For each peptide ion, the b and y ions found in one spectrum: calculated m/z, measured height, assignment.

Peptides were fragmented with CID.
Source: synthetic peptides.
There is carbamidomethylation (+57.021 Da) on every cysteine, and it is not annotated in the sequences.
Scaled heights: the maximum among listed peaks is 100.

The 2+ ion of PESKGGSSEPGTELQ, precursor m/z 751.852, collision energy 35
227.103[1] b2
260.160[4] y2
314.135[2] b3
442.230[4] b4
490.251[1] y4
499.251[5] b5
556.273[2] b6
557.754[2] b12^2+
595.288[2] y12^2+
622.276[12] b13^2+
638.804[2] y13^2+
643.305[7] b7
644.325[100] y6
678.818[40] b14^2+
703.326[2] y14^2+
730.337[5] b8
773.368[3] y7
859.379[91] b9
860.400[36] y8
947.432[1] y9
956.432[3] b10
1013.453[3] b11
1061.475[4] y11
1114.501[6] b12
1189.570[1] y12
1243.544[14] b13
1276.602[6] y13
1356.628[15] b14

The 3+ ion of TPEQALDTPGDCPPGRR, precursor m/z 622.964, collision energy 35
199.108[5] b2
243.151[3] y4^2+
291.677[3] y5^2+
328.150[3] b3
371.693[43] y6^2+
388.242[2] y3
429.206[2] y7^2+
456.209[6] b4
457.717[3] y8^2+
485.294[2] y4
506.243[18] y9^2+
527.246[8] b5
556.767[100] y10^2+
582.347[5] y5
614.280[57] y11^2+
640.330[4] b6
670.822[38] y12^2+
706.341[55] y13^2+
742.378[15] y6
755.357[22] b7
770.370[26] y14^2+
834.892[38] y15^2+
846.886[3] b16^2+
856.405[2] b8
857.405[2] y7
883.418[6] y16^2+
1125.506[8] b11

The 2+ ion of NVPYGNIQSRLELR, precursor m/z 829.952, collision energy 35
288.203[36] y2
417.246[3] y3
507.806[1] y8^2+
530.330[8] y4
531.256[3] b5
564.828[2] y9^2+
565.291[4] b10^2+
593.339[6] y10^2+
621.833[3] b11^2+
645.299[4] b6
674.870[4] y11^2+
686.431[7] y5
723.397[100] y12^2+
758.383[4] b7
772.931[13] y13^2+
773.463[19] y6
886.442[2] b8
901.521[3] y7
973.474[2] b9
1014.605[3] y8
1128.648[3] y9
1129.575[9] b10
1185.670[4] y10
1242.659[5] b11
1348.733[4] y11
1371.702[83] b12
1445.786[7] y12
1484.786[18] b13

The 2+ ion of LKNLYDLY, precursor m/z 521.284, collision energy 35
182.081[43] y1
242.186[12] b2
295.165[20] y2
356.229[3] b3
374.205[2] b6^2+
410.192[17] y3
430.747[13] b7^2+
464.742[2] y7^2+
469.313[36] b4
573.255[29] y4
632.377[45] b5
686.340[2] y5
747.404[23] b6
800.383[16] y6
860.488[100] b7
928.477[4] y7

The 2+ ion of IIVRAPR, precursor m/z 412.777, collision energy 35
175.119[47] y1
227.175[63] b2
250.159[10] y4^2+
272.172[30] y2
299.693[43] y5^2+
325.721[7] b6^2+
326.244[13] b3
343.209[63] y3
356.235[57] y6^2+
482.345[100] b4
499.310[10] y4
553.382[23] b5
598.378[73] y5
650.435[27] b6
711.462[3] y6

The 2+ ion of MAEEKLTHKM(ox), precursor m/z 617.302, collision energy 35
203.085[4] b2
294.148[10] y2
295.136[1] b5^2+
332.127[7] b3
387.221[1] y6^2+
431.207[7] y3
451.742[4] y7^2+
461.170[7] b4
470.731[3] b8^2+
516.263[15] y8^2+
532.255[18] y4
534.779[100] b9^2+
551.782[45] y9^2+
589.265[9] b5
645.339[13] y5
702.349[10] b6
773.434[7] y6
803.397[7] b7
902.476[9] y7
940.456[16] b8
1031.519[4] y8
1068.551[12] b9
1102.556[1] y9

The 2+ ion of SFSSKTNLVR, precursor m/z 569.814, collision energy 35
175.119[7] y1
235.108[17] b2
274.187[7] y2
322.140[6] b3
365.732[11] y6^2+
387.271[6] y3
409.172[11] b4
452.764[100] y8^2+
482.759[1] b9^2+
501.314[27] y4
526.298[13] y9^2+
537.267[13] b5
602.362[93] y5
638.314[7] b6
730.457[30] y6
752.357[3] b7
817.489[39] y7
865.441[4] b8
904.521[55] y8
964.510[10] b9